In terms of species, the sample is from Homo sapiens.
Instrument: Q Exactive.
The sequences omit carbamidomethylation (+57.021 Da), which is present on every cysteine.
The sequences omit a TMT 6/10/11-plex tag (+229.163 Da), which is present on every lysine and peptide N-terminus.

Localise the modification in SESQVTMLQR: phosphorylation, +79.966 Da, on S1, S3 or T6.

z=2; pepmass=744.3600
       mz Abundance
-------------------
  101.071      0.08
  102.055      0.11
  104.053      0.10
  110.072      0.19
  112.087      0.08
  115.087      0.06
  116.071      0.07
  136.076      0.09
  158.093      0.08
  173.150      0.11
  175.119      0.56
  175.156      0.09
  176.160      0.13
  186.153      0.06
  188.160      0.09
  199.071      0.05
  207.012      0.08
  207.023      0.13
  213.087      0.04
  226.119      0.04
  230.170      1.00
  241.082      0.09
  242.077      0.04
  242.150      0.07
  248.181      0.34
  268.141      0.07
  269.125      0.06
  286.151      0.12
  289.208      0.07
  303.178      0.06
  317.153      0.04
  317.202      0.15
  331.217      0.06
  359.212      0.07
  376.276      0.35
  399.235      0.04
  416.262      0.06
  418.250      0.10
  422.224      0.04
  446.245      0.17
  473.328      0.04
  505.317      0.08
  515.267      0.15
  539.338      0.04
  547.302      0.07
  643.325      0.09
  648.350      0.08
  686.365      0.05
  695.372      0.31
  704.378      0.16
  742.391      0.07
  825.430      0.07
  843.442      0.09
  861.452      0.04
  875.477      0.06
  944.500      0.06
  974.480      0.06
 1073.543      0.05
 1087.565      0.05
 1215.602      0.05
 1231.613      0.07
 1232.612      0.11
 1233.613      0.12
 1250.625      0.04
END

Ion(s) b1+ at 317.202 and b2+ at 446.245: match for S3, no match for S1. Supporting ion data: y5+ at 648.350 and y7+ at 875.477. Fit: S3, not T6. Modified at S3: SES[Phospho]QVTMLQR.

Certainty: 99%
Matched peaks:
mz,ion
101.071,Q immonium
102.055,E immonium
104.053,M immonium
112.087,R-NH3 immonium
158.093,y1-NH3+
175.119,y1+
230.170,intact tag
286.151,y2-NH3+
289.208,a1+
303.178,y2+
317.202,b1+
399.235,y3-NH3+
416.262,y3+
418.250,a2+
446.245,b2+
515.267,b3-H3PO4+
547.302,y4+
643.325,b4-H3PO4+
648.350,y5+
695.372,parent-H3PO4++
742.391,b5-H3PO4+
843.442,b6-H3PO4+
875.477,y7+
944.500,y8-H3PO4+
974.480,b7-H3PO4+
1073.543,y9-H3PO4+
1087.565,b8-H3PO4+